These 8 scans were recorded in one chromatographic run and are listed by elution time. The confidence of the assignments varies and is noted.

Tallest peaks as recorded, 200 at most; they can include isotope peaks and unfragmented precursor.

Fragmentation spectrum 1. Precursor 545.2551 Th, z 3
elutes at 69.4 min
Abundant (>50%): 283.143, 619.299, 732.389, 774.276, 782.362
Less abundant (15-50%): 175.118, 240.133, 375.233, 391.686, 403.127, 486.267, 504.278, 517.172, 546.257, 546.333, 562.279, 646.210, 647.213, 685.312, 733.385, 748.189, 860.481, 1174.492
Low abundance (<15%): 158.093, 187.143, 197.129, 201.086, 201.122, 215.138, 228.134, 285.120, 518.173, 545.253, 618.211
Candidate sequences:
1. M[+15.9949]ASD[-18.0106]NEQKLDELSR, possible
2. M[+15.9949]ASDNE[-18.0106]QKLDELSR, unlikely
3. M[+15.9949]AS[-18.0106]DNEQKLDELSR, unlikely
Neutral mass: 1632.743 Da
What each peak is under the best match: 158.093 is y1-NH3; 175.118 is y1; 201.122 is internal LS; 375.233 is y3; 403.127 is b4; 486.267 is y4-H2O; 504.278 is y4; 517.172 is b5; 518.173 is b5+i; 545.253 is precursor(3+); 619.299 is y5; 646.210 is b6; 647.213 is b6+i; 732.389 is y6; 774.276 is b7; 860.481 is y7

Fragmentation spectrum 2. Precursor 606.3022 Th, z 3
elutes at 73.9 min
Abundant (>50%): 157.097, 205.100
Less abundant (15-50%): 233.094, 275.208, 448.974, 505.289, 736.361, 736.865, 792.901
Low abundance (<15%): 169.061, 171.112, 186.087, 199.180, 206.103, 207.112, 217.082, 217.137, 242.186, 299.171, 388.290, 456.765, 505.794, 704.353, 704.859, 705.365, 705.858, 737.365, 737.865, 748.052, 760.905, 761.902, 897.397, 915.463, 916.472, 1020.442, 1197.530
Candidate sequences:
1. TMIGQEELHNM[+15.9949]EIKK, unlikely
2. TMIGQEELH[+15.9949]NMEIKK, unlikely
Neutral mass: 1815.885 Da
What each peak is under the best match: 171.112 is internal IG; 186.087 is internal GQ; 205.100 is a2; 206.103 is a2+i; 233.094 is b2; 242.186 is internal IK; 275.208 is y2; 299.171 is internal IGQ; 388.290 is y3; 736.361 is y12(2+); 736.865 is y12(2+)+i; 737.365 is y12(2+)+2i; 737.865 is y12(2+)+3i; 760.905 is y13-CH4SO(2+); 792.901 is y13(2+); 915.463 is y7; 916.472 is y7+i

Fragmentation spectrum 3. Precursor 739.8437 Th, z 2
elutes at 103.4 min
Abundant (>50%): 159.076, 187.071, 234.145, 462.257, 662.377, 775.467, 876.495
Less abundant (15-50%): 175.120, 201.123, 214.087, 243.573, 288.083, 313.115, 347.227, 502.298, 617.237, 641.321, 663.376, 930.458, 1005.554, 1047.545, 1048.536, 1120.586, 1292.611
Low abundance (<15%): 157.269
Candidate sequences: unidentified
Neutral mass: 1477.673 Da

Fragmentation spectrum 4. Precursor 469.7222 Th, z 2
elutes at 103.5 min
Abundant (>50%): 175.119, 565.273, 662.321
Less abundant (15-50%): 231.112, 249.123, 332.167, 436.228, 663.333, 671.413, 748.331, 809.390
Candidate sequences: unidentified
Neutral mass: 937.430 Da

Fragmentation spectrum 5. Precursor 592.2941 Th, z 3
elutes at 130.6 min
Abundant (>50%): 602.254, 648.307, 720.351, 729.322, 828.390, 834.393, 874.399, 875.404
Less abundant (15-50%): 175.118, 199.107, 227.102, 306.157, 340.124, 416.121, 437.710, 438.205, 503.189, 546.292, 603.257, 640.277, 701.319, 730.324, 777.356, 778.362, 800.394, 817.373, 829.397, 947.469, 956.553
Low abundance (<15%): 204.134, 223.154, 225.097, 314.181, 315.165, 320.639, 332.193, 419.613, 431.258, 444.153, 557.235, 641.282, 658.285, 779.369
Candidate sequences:
1. M[+15.9949]QD[-18.0106]AITAVINSSDVQGK, likely
2. M[+15.9949]QDAIT[-18.0106]AVINSSDVQGK, unlikely
Neutral mass: 1773.860 Da
What each peak is under the best match: 204.134 is y2; 314.181 is y3-H2O; 315.165 is y3-NH3; 332.193 is y3; 431.258 is y4; 444.153 is b4; 546.292 is y5; 557.235 is b5; 640.277 is b6-H2O; 641.282 is b6-H2O+i; 658.285 is b6; 720.351 is y7; 729.322 is b7; 730.324 is b7+i; 800.394 is a8; 817.373 is y8-NH3; 828.390 is b8; 829.397 is b8+i; 834.393 is y8; 947.469 is y9

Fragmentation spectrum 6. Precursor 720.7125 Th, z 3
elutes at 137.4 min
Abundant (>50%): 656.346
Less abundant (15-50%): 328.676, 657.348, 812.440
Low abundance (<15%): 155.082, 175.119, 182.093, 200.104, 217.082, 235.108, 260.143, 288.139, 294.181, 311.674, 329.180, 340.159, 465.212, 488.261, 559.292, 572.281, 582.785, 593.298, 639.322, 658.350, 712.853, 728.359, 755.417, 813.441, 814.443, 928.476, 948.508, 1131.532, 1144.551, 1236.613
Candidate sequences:
1. C[+71.0371]LNGLKETYAALGVPAGNAAR, possible
Neutral mass: 2159.116 Da
What each peak is: 175.119 is y1; 235.108 is internal YA; 260.143 is a2; 288.139 is b2; 328.676 is y7(2+); 329.180 is y7(2+)+i; 340.159 is internal PAGN; 488.261 is y5; 559.292 is y6; 572.281 is b5; 582.785 is b10(2+); 639.322 is y7-NH3; 656.346 is y7; 657.348 is y7+i; 658.350 is y7+2i; 755.417 is y8; 812.440 is y9; 813.441 is y9+i; 814.443 is y9+2i; 928.476 is y19-NH3(2+)

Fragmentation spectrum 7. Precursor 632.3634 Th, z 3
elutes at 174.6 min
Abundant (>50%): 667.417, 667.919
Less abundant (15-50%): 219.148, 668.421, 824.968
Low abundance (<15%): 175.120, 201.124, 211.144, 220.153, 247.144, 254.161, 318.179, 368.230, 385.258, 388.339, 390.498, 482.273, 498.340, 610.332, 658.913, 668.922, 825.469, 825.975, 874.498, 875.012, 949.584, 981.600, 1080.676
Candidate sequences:
1. FVAEDPRVE[+14.0157]QVLLPLR, likely
Neutral mass: 1894.068 Da
What each peak is: 175.120 is y1; 211.144 is internal LP; 219.148 is a2; 220.153 is a2+i; 247.144 is b2; 254.161 is internal PR; 318.179 is b3; 368.230 is y3-NH3; 385.258 is y3; 498.340 is y4; 658.913 is y11-NH3(2+); 667.417 is y11(2+); 667.919 is y11(2+)+i; 668.421 is y11(2+)+2i; 668.922 is y11(2+)+3i; 824.968 is y14(2+); 825.469 is y14(2+)+i; 825.975 is y14(2+)+2i; 874.498 is y15(2+); 981.600 is y8; 1080.676 is y9

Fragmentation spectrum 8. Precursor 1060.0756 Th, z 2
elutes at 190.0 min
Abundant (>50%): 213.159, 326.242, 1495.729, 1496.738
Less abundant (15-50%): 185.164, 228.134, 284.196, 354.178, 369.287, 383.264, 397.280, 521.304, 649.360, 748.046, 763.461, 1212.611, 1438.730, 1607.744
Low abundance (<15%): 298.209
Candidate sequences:
1. VLLAVQGPEAE[+14.0157]SYVQQFVK, unlikely
Neutral mass: 2118.137 Da
What each peak is: 185.164 is a2; 213.159 is b2; 228.134 is internal VQ; 284.196 is internal LAV; 298.209 is internal LLA; 326.242 is b3; 397.280 is b4; 521.304 is y4; 649.360 is y5; 1212.611 is y10; 1438.730 is y12; 1495.729 is y13; 1496.738 is y13+i

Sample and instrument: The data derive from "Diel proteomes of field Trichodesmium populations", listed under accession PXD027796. Digest: trypsin. Instrument used: Q Exactive HF.